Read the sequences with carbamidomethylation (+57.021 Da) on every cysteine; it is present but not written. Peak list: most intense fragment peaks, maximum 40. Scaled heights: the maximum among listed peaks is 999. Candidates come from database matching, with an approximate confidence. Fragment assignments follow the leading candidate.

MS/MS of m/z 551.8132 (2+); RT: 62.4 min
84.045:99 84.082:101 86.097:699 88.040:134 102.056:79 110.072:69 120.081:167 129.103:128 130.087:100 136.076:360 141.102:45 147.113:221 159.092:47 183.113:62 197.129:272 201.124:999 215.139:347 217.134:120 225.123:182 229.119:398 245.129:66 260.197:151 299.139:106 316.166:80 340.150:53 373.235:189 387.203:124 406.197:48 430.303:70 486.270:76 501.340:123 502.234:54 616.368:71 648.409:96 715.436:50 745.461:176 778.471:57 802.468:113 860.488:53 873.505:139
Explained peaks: 84.045 immonium E-18 | 84.082 immonium K-17 | 86.097 immonium L/I | 88.040 immonium D | 102.056 a1 | 120.081 immonium F | 129.103 y1-18 | 130.087 y1-17 | 147.113 y1 | 201.124 int LD-28 | 215.139 a2 | 217.134 int PF-28 | 225.123 b2-18 | 229.119 int LD | 245.129 int PF | 260.197 y2 | 316.166 int PFA | 340.150 b3-18 | 373.235 y7^2 | 387.203 int PFAA | 430.303 y4 | 486.270 int PFAAV | 501.340 y5 | 648.409 y6 | 745.461 y7 | 860.488 y8
First choice: ELDPFAAVLK (99%)
Mods: none; Formula: C52H83N11O15; Precursor mass error: +4.4 ppm; Bond coverage: 7 of 9; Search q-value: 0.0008

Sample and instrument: Apparently 1 µg total protein injected on a Q Exactive with a 12 cm column at room temperature; acetic acid may have been used in extraction. The peptides result from digestion with trypsin. Peptides were fragmented with HCD.